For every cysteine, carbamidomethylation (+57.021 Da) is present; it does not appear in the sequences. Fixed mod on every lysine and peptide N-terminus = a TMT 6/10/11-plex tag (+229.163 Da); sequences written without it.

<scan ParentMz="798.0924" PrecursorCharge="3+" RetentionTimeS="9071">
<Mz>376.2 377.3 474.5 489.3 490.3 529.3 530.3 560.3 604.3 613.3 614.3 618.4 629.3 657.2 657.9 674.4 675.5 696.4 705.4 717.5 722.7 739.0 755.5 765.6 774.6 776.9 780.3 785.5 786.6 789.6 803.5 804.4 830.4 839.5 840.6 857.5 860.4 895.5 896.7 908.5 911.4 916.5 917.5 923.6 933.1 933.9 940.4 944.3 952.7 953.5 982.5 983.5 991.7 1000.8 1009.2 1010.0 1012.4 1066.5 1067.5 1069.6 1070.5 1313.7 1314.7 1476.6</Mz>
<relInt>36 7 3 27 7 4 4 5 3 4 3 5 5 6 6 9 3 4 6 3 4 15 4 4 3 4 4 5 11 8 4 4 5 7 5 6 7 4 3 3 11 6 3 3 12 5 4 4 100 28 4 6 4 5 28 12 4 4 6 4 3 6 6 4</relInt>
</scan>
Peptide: LDGNPITEDEYLENALK [99%]
Molecular formula: C100[13C]8H172N22[15N]2O36
Calculated mass: 2391.2575 Da
Error: -0.9 ppm
Intensity explained: 58%
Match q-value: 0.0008
Source protein: Guanylate-binding protein 4 (GBP4, Q96PP9)
Residues: 204-220
What each peak is: 952.7 is b15²⁺, 376.2 is y1, 1009.2 is b16²⁺, 489.3 is y2, 739.0 is b11²⁺, 786.6 is b12-H2O²⁺, 674.4 is y4, 377.3 is y1+i, 839.5 is b6, 490.3 is y2+i, 1313.7 is b10, 916.5 is y6, 1314.7 is b10+i, 629.3 is b4, 560.3 is y3, 785.5 is y5-H2O, 840.6 is b6+i, 1069.6 is b8, 803.5 is y5, 940.4 is b7, 675.5 is y4+i, 917.5 is y6+i, 1070.5 is b8+i

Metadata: The sample derives from Homo sapiens. The proteins were cleaved with trypsin. Fragmentation: CID; instrument: Orbitrap Fusion. Fragment m/z values are accurate only to about 0.5.